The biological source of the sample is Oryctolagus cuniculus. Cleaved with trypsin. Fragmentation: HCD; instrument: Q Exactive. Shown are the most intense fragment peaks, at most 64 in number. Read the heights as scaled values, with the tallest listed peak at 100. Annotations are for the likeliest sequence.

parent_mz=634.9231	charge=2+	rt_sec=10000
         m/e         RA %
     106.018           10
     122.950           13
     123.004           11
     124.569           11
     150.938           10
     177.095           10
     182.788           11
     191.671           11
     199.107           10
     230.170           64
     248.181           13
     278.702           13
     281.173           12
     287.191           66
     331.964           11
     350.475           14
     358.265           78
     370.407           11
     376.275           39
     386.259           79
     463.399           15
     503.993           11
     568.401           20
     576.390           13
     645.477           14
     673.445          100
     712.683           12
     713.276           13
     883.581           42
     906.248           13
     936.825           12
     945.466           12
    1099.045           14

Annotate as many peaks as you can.
  199.107 internal PT
  230.170 tag ion
  287.191 b1
  358.265 a2
  376.275 y1
  386.259 b2
  576.390 y3
  673.445 y4
  883.581 y6

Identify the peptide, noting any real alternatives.
[TMT6plex]-GVPIPTVK[TMT6plex] (confident)

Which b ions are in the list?
b1 and b2.

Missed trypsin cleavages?
Missed cleavages: none.

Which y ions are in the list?
y1, y3, y4 and y6.